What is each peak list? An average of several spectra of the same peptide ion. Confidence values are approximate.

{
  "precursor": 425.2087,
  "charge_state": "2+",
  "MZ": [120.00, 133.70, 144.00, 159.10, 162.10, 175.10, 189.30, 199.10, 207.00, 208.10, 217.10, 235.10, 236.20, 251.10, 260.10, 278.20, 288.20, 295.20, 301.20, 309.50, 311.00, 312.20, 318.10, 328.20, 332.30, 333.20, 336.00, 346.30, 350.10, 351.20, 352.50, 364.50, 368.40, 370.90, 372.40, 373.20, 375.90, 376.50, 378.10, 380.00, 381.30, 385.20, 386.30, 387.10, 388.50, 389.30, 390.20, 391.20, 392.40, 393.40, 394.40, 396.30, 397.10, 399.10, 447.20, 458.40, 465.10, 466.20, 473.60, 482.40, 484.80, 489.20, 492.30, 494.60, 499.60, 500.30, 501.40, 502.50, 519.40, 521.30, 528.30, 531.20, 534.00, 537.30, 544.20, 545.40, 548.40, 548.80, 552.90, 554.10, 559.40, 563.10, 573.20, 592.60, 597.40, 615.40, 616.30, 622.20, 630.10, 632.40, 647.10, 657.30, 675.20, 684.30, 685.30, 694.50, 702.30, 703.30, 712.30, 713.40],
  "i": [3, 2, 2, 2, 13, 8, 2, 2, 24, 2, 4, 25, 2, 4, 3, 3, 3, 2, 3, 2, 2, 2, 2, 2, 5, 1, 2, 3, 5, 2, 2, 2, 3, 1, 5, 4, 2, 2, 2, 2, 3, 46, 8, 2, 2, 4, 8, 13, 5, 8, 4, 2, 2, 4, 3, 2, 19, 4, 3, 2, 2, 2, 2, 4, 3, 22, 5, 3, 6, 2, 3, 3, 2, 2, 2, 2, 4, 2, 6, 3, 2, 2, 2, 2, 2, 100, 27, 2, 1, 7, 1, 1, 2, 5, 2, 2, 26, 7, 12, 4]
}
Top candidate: FSDDPIR
Probability: 0.99
Elemental formula: C37H56N10O13
Organism: Schizosaccharomyces pombe
Fragment matches: {"y5": 615.40, "y3": 385.20, "y5 iso1": 616.30, "y6": 702.30, "b2": 235.10, "a2": 207.00, "y4": 500.30, "b4": 465.10, "y1": 175.10, "y3 iso1": 386.30, "y6 iso1": 703.30, "y4 iso1": 501.40, "b3": 350.10, "y6-H2O": 684.30, "b4 iso1": 466.20, "b2-H2O": 217.10, "b4-H2O": 447.20, "y2": 288.20, "b6": 675.20}

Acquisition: organism=Schizosaccharomyces pombe. The method of fragmentation was CID. Fragment masses are of low resolution, good to about 0.5 m/z.